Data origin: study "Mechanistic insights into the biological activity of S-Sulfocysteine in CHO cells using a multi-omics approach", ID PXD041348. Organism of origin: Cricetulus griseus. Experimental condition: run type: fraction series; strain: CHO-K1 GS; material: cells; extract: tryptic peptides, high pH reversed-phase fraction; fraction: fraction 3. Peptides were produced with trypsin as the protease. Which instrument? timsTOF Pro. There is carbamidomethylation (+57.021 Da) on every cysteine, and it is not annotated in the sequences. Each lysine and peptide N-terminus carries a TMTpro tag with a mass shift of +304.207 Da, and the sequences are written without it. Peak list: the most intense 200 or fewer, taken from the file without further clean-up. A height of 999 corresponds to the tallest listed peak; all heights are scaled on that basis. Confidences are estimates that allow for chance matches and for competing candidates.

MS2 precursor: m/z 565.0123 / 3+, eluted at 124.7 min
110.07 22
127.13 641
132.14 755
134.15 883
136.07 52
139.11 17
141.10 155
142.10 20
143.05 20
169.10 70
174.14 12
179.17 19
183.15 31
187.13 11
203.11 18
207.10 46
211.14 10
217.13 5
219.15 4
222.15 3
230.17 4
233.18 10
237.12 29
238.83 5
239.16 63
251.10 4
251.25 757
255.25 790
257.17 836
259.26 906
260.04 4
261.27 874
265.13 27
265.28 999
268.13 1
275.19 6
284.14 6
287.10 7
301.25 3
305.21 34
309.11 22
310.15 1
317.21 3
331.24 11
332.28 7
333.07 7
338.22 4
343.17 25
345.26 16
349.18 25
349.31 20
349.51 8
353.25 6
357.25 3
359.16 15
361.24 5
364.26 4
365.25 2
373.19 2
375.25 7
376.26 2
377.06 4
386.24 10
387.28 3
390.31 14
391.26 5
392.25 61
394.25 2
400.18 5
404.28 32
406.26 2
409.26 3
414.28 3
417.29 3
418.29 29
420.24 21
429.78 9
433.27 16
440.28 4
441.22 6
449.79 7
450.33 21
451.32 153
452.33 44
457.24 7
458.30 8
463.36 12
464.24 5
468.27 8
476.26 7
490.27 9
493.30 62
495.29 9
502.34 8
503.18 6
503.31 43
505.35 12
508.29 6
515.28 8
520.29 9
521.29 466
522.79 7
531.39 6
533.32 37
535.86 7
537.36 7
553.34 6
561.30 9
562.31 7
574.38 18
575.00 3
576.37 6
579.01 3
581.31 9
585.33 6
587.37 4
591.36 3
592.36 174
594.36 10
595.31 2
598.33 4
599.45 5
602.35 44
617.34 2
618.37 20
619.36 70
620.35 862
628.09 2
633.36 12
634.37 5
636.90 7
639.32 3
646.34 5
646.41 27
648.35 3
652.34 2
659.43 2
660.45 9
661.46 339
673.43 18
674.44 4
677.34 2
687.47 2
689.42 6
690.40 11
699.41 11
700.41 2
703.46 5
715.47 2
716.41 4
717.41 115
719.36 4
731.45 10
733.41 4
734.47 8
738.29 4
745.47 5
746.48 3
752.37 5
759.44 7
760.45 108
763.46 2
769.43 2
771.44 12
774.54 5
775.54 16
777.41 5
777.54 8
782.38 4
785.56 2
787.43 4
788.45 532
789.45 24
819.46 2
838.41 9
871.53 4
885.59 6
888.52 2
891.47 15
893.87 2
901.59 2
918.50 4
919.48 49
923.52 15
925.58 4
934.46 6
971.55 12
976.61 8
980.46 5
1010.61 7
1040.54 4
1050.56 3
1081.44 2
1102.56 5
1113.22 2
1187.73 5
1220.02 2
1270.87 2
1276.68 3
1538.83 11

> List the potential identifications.
SEVPAMLPLK
Chance of being right: 99%

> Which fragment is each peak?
[(451.32, "y1"), (661.46, "y3"), (774.54, "y4"), (976.61, "y6"), (392.25, "b1"), (521.29, "b2"), (620.35, "b3"), (717.41, "b4"), (788.45, "b5"), (919.48, "b6"), (602.35, "b3-H2O"), (493.30, "a2"), (592.36, "a3"), (760.45, "a5"), (305.21, "tag ion"), (127.13, "tag reporter"), (132.14, "tag reporter"), (134.15, "tag reporter"), (789.45, "b5 iso1")]

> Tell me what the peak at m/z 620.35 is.
The ion at m/z 620.35 is b3, corresponding to the first 3 residues (SEV), charge 1+.

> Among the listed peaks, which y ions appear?
y1, y3, y4 and y6.

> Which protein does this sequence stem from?
Transmembrane protein (Tmem223, G3II28), residues 157 to 166.